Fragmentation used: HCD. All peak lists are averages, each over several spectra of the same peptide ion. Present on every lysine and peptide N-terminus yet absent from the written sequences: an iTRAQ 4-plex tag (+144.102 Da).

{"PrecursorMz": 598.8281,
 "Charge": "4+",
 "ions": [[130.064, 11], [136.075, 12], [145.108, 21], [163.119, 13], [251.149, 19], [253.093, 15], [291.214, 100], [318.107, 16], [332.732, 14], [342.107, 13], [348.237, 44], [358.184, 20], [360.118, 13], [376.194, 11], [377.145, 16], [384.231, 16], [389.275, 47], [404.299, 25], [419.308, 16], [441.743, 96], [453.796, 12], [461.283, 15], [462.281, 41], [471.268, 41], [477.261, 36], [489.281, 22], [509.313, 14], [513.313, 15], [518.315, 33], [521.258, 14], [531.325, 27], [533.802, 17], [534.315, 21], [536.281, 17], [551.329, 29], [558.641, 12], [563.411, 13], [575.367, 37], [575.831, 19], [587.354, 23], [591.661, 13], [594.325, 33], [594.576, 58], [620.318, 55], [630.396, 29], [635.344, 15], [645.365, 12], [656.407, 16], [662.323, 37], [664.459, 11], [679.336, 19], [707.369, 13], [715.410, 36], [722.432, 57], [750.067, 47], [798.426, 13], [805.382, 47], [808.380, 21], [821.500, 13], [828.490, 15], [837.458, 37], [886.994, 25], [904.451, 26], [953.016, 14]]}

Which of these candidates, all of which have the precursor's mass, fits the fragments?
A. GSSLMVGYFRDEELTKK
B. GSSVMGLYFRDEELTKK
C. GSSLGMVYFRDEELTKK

Candidate A. The number of matched b and y ions is 18 for A, 12 for B and 14 for C.

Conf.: almost certain
What each peak is:
Y immonium	136.075
whole tag	145.108
y1	291.214
y3++	332.732
b3-H2O	358.184
b3	376.194
y4++	389.275
y5++	453.796
a4	461.283
b4-H2O	471.268
b4	489.281
y6-H2O++	509.313
y6++	518.315
y11+++	558.641
y2	563.411
y7++	575.831
y12+++	591.661
p-H2O++++	594.325
p-NH3++++	594.576
b5	620.318
y13+++	635.344
y8-NH3++	645.365
y3	664.459
b11++	679.336
b13++	808.380
y11++	837.458
y12++	886.994